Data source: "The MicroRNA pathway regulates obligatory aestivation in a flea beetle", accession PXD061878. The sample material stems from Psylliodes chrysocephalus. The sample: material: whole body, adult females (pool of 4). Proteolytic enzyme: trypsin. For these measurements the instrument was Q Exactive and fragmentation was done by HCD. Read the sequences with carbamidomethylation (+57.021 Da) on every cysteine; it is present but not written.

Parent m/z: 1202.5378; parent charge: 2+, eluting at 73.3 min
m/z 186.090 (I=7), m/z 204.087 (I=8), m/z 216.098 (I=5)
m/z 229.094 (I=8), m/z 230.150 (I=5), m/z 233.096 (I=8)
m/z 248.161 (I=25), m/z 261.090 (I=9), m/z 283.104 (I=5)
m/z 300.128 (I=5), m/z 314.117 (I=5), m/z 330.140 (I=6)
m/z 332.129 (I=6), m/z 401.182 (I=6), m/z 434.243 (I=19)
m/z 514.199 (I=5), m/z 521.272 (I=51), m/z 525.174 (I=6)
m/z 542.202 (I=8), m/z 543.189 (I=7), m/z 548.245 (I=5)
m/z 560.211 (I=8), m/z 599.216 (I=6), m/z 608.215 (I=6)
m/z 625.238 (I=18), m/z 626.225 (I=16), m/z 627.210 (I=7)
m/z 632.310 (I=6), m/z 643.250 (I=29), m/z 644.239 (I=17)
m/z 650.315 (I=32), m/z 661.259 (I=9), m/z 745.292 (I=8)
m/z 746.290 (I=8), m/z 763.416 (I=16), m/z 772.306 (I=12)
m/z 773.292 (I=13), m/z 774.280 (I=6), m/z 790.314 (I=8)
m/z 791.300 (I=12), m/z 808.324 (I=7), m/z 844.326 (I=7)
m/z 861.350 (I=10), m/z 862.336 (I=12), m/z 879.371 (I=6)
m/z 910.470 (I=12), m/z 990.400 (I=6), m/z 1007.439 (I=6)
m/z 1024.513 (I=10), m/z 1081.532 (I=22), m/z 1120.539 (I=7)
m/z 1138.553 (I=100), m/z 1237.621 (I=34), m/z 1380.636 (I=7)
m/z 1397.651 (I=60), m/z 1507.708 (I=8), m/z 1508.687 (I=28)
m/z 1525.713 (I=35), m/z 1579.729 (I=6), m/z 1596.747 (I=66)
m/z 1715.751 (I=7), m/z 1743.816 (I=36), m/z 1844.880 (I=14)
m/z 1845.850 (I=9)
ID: EMANNTFAQCVGGNFLESWTK (confidence 0.99)
Chemical formula: C104H154N28O34S2; Theoretical neutral mass: 2403.0624 Da; Precursor mass error: -0.5 ppm; Bonds covered: 16 of 20; Protein match: Probable enoyl-CoA hydratase, mitochondrial (PSYICH_LOCUS2354, A0A9P0G7N4); Location: 109-129; Protein's organism: Psylliodes chrysocephalus; Precursor neutral mass: 2403.061 Da
Peak annotations: int NT = 216.098; int NN = 229.094; y2-H2O = 230.150; a2 = 233.096; y2 = 248.161; b2 = 261.090; int ANN = 300.128; b3-H2O = 314.117; int NNT = 330.140; b3 = 332.129; y3 = 434.243; y4 = 521.272; b5-H2O = 542.202; b5-NH3 = 543.189; b5 = 560.211; y5-H2O = 632.310; b6-H2O = 643.250; b6-NH3 = 644.239; y5 = 650.315; b6 = 661.259; b7-H2O = 790.314; b7-NH3 = 791.300; b7 = 808.324; b8-H2O = 861.350; b8-NH3 = 862.336; b8 = 879.371; y7 = 910.470; b9-NH3 = 990.400; y8 = 1024.513; y9 = 1081.532; y10-H2O = 1120.539; y10 = 1138.553; y11 = 1237.621; y12-NH3 = 1380.636; y12 = 1397.651; y13-H2O = 1507.708; y13-NH3 = 1508.687; y13 = 1525.713; y14-NH3 = 1579.729; y14 = 1596.747; y15 = 1743.816; y16 = 1844.880